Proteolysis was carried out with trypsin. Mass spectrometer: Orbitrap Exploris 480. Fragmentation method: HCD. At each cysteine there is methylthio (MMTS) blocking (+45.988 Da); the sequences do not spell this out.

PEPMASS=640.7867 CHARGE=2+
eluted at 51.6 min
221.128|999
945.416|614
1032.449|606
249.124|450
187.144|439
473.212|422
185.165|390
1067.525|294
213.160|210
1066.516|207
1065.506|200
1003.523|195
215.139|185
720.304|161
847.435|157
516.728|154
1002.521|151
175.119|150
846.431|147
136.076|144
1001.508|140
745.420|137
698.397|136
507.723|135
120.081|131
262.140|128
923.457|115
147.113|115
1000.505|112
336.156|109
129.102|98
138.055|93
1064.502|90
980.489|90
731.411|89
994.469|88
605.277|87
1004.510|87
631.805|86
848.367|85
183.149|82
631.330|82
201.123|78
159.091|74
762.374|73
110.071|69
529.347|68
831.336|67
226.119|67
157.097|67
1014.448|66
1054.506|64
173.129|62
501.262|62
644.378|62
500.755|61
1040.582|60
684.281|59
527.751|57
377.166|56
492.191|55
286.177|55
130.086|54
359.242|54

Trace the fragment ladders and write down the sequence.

Precursor m/z 640.7867, charge 2+, neutral mass 1279.559 Da.

Here is the y series, read from the C-terminus and starting from water plus a proton (19.018):
y1 147.113: +128.095 = K
y2 262.140: +115.027 = D
y3 377.166: +115.026 = D
y4 492.191: +115.025 = D
y5 605.277: +113.086 = L/I
y6 720.304: +115.027 = D
y7 848.367: +128.063 = Q
y8 945.416: +97.049 = P
y9 1032.449: +87.033 = S
Whole peptide (MH+) minus the last y ion: 248.12 = maybe F + T; order not shown

The b series goes from the N-terminus, and its starting value is a proton (1.007):
b2 249.124: +248.117 = maybe F + T; order not shown
b3 336.156: +87.032 = S

Reading, N- to C-terminus: {248.117}SPQDLDDDK (unresolved stretches are given as masses). L = Leu or Ile.

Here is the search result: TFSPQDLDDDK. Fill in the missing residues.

Gap 248.117 -> TF (248.116)
Total: 1279.557 Da calculated, 1279.559 Da from the precursor.

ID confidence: 99%
Identified fragments:
m/z 221.128: a2
m/z 945.416: y8
m/z 1032.449: y9
m/z 249.124: b2
m/z 473.212: y8(2+)
m/z 720.304: y6
m/z 516.728: y9(2+)
m/z 507.723: y9-18(2+)
m/z 120.081: Imm-F
m/z 262.140: y2
m/z 147.113: y1
m/z 336.156: b3
m/z 129.102: y1-18
m/z 605.277: y5
m/z 848.367: y7
m/z 831.336: y7-17
m/z 226.119: int. PQ
m/z 1014.448: y9-18
m/z 684.281: int. PQDLDD
m/z 377.166: y3
m/z 492.191: y4
m/z 130.086: y1-17